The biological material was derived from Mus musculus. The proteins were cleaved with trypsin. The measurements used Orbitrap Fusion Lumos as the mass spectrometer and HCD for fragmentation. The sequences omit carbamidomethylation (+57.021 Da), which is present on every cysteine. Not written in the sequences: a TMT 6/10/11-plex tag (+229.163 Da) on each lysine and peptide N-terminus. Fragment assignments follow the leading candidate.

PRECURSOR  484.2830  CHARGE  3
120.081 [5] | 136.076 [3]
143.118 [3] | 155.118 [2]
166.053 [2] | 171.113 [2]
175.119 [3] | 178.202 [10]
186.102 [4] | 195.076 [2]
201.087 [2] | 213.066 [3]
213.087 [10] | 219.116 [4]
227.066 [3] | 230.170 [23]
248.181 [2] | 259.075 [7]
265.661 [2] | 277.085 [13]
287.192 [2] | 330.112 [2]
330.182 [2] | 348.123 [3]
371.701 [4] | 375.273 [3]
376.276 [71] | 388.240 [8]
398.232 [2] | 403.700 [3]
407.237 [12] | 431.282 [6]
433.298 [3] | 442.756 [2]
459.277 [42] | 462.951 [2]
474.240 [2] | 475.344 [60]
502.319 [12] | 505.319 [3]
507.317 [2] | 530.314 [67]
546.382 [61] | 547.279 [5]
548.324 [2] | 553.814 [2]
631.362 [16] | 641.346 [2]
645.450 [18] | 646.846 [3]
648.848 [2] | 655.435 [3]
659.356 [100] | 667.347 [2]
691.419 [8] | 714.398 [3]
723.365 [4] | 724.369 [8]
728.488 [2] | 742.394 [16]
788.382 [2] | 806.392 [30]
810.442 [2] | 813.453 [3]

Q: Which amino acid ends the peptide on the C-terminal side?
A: Lysine (K)

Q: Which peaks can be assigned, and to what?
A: 376.276 -> y1, 475.344 -> y2, 546.382 -> y3, 645.450 -> y4, 287.192 -> b1, 388.240 -> b2, 459.277 -> b3, 530.314 -> b4, 659.356 -> b5, 806.392 -> b6, 728.488 -> y5-CH4SO, 641.346 -> b5-H2O, 742.394 -> b6-CH4SO, 788.382 -> b6-H2O, 431.282 -> a3, 502.319 -> a4, 631.362 -> a5, 462.951 -> prec-CH4SO 3+, 143.118 -> internal VA-CO, 171.113 -> internal VA, 201.087 -> internal AE, 259.075 -> internal EM(+15.99)-H2O, 277.085 -> internal EM(+15.99), 330.112 -> internal AEM(+15.99)-H2O, 348.123 -> internal AEM(+15.99), 230.170 -> whole tag

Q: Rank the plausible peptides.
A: {"GTAAEM(+15.99)VAVK": 0.99}

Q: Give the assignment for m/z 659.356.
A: m/z 659.356 is due to b5, that is, the first 5 residues (GTAAE), charge 1+.

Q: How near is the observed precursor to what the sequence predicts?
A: That is an error of +0.3 ppm, since the calculated m/z is 484.2828.